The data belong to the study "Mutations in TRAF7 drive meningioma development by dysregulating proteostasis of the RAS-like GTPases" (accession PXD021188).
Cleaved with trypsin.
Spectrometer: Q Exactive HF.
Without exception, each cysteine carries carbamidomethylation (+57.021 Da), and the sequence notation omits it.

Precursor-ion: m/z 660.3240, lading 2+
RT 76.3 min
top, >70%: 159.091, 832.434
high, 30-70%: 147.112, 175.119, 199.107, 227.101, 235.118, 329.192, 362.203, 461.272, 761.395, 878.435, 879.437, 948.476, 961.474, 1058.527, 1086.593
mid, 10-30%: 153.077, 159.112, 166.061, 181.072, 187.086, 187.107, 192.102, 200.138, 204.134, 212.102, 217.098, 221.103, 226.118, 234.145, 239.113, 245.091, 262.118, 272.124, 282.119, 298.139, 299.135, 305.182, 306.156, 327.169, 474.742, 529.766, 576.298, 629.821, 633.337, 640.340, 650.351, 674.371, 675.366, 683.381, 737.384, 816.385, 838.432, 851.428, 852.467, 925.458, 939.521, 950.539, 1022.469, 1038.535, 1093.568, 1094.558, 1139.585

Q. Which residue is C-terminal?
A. K (lysine).

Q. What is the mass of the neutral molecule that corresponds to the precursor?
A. Applying (m/z − 1.00728) × 2 yields 1318.633 Da.

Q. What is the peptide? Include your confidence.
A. FNPEAGANCLVK
Confidence in the match: secure, 99%
Could also be: none found

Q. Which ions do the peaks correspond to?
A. 147.112 y1+ | 245.091 b2-NH3+ | 262.118 b2+ | 529.766 y10++ | 633.337 y5+ | 761.395 y7+ | 832.434 y8+ | 961.474 y9+ | 1058.527 y10+

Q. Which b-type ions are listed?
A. b2.

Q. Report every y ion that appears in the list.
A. y1, y5, y7, y8, y9 and y10.

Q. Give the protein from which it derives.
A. Kinetochore protein NDC80 homolog (NDC80, O14777), residues 441 to 452.